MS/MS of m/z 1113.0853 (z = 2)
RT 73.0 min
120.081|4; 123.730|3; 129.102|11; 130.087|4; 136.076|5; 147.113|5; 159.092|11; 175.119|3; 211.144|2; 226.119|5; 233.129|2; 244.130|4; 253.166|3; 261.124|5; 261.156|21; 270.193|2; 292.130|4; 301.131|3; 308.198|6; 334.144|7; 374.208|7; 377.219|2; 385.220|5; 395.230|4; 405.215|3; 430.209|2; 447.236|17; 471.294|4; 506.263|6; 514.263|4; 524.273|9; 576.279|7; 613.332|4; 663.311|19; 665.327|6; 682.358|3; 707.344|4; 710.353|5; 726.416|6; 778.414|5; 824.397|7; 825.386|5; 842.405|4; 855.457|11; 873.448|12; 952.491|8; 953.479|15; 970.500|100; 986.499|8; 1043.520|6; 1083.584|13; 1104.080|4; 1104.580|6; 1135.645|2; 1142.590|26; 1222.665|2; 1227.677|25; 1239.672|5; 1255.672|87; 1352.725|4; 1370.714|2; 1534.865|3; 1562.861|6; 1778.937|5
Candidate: LRDEVIEMGVLPPISEWNK
Match confidence: almost certain
Mods: none
Intensity explained: 83%
Cleavages seen: 16 of 18
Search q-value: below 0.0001
Precursor neutral mass: 2224.156 Da
Order taken from the database: L1-R2, P13-I14
Fragment annotation: 147.113 y1, 261.156 y2, 447.236 y3, 576.279 y4, 663.311 y5, 873.448 y7, 970.500 y8, 1083.584 y9, 1239.672 y11, 1370.714 y12, 270.193 b2, 385.220 b3, 514.263 b4, 613.332 b5, 726.416 b6, 855.457 b7, 986.499 b8, 1043.520 b9, 1142.590 b10, 1255.672 b11, 1352.725 b12, 1562.861 b14, 1778.937 b16, 129.102 y1-H2O, 130.087 y1-NH3, 244.130 y2-NH3, 430.209 y3-NH3, 952.491 y8-H2O, 953.479 y8-NH3, 253.166 b2-NH3, 1227.677 a11, 1534.865 a14, 1104.080 prec-H2O^2, 1104.580 prec-NH3^2, 211.144 internal LP, 301.131 internal WN, 308.198 internal LPP, 395.230 internal PPIS, 524.273 internal PPISE, 710.353 internal PPISEW, 159.092 Imm-W

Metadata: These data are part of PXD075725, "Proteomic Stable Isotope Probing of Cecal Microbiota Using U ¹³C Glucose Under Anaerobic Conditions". Sample conditions: organism: mouse cecal microbiota; treatment: 100% U-13C glucose labelling; medium: deoxygenated M9 medium with 0.3 g/L sodium thioglycolate; setting: anaerobic incubation. For digestion, trypsin was used. The instrument was Orbitrap Fusion Lumos, and the fragmentation method was HCD.